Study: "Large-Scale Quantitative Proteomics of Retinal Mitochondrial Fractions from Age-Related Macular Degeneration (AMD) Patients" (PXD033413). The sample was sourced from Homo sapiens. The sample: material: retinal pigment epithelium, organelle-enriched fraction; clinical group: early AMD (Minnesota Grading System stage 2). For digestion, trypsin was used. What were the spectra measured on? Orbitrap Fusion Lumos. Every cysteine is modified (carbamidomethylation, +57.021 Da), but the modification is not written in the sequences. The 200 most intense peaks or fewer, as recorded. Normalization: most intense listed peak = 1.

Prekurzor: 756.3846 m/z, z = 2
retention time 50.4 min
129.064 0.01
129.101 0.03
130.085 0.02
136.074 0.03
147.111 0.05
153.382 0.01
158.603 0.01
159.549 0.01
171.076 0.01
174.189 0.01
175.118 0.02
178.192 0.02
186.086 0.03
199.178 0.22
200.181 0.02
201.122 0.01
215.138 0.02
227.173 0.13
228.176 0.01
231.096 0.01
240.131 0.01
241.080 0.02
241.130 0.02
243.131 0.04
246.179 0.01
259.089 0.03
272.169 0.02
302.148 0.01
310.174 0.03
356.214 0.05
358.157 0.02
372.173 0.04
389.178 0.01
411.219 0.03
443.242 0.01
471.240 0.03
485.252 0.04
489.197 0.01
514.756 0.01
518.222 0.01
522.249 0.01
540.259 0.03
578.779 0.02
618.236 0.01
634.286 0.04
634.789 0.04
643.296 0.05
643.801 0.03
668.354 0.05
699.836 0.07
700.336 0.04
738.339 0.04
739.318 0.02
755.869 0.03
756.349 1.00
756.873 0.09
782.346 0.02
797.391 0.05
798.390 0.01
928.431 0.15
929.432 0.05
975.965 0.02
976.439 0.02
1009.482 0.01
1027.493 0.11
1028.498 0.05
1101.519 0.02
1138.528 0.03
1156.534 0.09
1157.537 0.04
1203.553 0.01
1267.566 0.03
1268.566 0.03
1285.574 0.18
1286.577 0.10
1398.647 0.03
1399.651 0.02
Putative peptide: ILEEVMEKETYK
Reliability: firm
Chemical formula: C67H110N14O23S
Theoretical neutral mass: 1510.7589 Da
Matched intensity: 60%
Bonds covered: 11 of 11
Protein match: Endoplasmic reticulum junction formation protein lunapark (LNPK, Q9C0E8)
Position in protein: 119-130
Taxon: Homo sapiens
Precursor neutral mass: 1510.755 Da
Peaks accounted for:
199.178	a2
1285.574	y10
928.431	y7
227.173	b2
1027.493	y8
1286.577	y10 iso1
1156.534	y9
699.836	y11++
929.432	y7 iso1
797.391	y6
643.296	y10++
147.111	y1
1028.498	y8 iso1
668.354	y5
356.214	b3
634.286	y10-H2O++
372.173	internal LEE
1157.537	y9 iso1
485.252	b4
634.789	y10-H2O++ iso1
700.336	y11++ iso1
243.131	internal LE
1267.566	y10-H2O
540.259	y4
259.089	internal EE
471.240	internal LEEV
411.219	y3
129.101	y1-H2O
1398.647	y11
310.174	y2
136.074	Y immonium
643.801	y10++ iso1
1268.566	y10-H2O iso1
1138.528	y9-H2O
358.157	internal EEV
578.779	y9++
215.138	internal LE-CO
1399.651	y11 iso1
241.080	internal EE-H2O
130.085	y1-NH3
200.181	a2 iso1
798.390	y6 iso1
489.197	internal EEVM
231.096	internal ET
228.176	b2 iso1
1009.482	y8-H2O
522.249	y4-H2O
518.222	internal MEKE
389.178	internal MEK